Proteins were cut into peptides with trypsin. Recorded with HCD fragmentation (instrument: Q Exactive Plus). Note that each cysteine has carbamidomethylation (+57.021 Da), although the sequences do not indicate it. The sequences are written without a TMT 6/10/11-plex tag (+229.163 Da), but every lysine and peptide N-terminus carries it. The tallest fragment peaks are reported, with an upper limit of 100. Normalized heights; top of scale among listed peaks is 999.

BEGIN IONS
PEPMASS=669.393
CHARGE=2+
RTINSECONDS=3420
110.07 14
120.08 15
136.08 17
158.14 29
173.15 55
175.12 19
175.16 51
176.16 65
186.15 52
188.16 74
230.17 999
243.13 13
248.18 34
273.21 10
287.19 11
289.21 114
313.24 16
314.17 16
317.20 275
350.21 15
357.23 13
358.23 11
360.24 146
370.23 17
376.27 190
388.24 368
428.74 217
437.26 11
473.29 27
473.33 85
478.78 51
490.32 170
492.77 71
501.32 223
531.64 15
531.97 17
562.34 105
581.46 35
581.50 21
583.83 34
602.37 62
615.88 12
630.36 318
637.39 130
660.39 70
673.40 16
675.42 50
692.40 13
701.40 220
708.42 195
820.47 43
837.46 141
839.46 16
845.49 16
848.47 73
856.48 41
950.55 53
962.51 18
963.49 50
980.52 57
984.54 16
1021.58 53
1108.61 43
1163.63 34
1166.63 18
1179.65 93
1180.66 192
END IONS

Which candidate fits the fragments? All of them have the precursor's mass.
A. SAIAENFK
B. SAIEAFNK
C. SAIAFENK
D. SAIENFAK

Pick B, SAIEAFNK. b and y ions matched: 10 for A, 14 for B, 10 for C and 10 for D.

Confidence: 0.99
Peak labels:
- Imm-F, 120.08
- intact tag, 230.17
- int(IE), 243.13
- a1, 289.21
- int(AIE), 314.17
- b1, 317.20
- a2, 360.24
- b2-18, 370.23
- y1, 376.27
- b2, 388.24
- y2-17, 473.29
- a3, 473.33
- y2, 490.32
- b3, 501.32
- a4, 602.37
- b4, 630.36
- y3, 637.39
- p-18^2, 660.39
- a5, 673.40
- b5, 701.40
- y4, 708.42
- a6, 820.47
- y5, 837.46
- b6, 848.47
- y6, 950.55
- b7, 962.51
- y7, 1021.58